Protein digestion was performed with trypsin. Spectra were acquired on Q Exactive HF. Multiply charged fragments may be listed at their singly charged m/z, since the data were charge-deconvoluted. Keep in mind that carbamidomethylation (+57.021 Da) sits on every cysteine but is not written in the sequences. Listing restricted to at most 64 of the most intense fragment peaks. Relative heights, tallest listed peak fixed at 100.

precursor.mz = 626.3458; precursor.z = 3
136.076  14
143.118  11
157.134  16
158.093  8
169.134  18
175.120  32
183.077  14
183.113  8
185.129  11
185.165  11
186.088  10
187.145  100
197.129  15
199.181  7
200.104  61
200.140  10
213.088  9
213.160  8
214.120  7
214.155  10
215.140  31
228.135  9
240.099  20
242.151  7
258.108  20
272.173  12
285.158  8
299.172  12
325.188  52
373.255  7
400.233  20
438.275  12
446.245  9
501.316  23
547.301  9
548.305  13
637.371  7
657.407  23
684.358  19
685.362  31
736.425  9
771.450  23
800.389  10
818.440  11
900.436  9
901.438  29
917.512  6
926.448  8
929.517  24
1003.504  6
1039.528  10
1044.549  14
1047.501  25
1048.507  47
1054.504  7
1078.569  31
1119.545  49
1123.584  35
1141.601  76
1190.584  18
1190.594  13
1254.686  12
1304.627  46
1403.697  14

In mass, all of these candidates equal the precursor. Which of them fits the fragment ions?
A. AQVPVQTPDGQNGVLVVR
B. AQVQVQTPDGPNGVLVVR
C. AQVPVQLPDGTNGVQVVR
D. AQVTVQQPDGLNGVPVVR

The answer is C, AQVPVQLPDGTNGVQVVR. Matching the b and y ions to the spectrum gives 5 for A, 4 for B, 11 for C and 4 for D.

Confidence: firm
Peaks accounted for: y11 at 1141.601 | b2 at 200.104 | int(QVP) at 325.188 | y11-H2O at 1123.584 | y1 at 175.120 | y9 at 929.517 | y6 at 657.407 | y4 at 501.316 | y7 at 771.450 | y10 at 1044.549 | b2-NH3 at 183.077 | int(PVQL) at 438.275 | y12 at 1254.686 | b3 at 299.172 | y1-NH3 at 158.093 | int(GVQ) at 285.158 | y3 at 373.255